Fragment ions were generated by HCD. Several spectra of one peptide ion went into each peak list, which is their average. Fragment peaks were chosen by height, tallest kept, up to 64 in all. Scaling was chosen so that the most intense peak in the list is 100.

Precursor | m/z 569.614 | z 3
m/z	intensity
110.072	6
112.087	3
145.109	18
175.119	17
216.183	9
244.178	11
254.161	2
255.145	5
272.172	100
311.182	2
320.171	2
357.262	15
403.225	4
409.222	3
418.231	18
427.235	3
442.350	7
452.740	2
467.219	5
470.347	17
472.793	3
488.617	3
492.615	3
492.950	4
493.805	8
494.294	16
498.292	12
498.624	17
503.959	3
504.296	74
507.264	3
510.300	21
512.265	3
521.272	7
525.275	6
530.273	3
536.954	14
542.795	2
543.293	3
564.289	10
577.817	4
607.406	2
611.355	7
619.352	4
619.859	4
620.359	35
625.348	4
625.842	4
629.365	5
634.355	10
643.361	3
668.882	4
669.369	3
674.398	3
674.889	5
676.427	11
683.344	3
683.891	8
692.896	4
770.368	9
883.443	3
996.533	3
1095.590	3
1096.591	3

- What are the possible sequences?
  [iTRAQ4plex]-VLLHS[Phospho]PGRPSS[Phospho]PR (high, 90%) / [iTRAQ4plex]-VLLHS[Phospho]PGRPS[Phospho]SPR (very low, 5%)

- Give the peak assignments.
  * 110.072 = H immonium
* 112.087 = R-NH3 immonium
* 145.109 = tag ion
* 175.119 = y(1)+
* 216.183 = a(1)+
* 244.178 = b(1)+
* 254.161 = y(2)-H2O+
* 255.145 = y(2)-NH3+
* 272.172 = y(2)+
* 311.182 = internal-PGR
* 357.262 = b(2)+
* 418.231 = y(8)-H3PO4++
* 442.350 = a(3)+
* 467.219 = y(8)++
* 470.347 = b(3)+
* 493.805 = b(8)-H3PO4++
* 525.275 = y(5)-H3PO4+
* 536.954 = precursor-H3PO4+++
* 542.795 = b(8)++
* 543.293 = b(8)++ isotope
* 607.406 = b(4)+
* 676.427 = b(5)-H3PO4+
* 683.344 = y(12)-H3PO4++

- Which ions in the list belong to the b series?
  b1, b2, b3, b4 and b8.

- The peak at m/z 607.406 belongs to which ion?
  At m/z 607.406 the ion is b(4)+, which denotes the first 4 residues (VLLH), charge 1+.

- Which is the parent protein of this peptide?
  PDZ and LIM domain protein 2 (Pdlim2, Q8R1G6), residues 195 to 207.

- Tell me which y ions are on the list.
  y1, y2 and y8.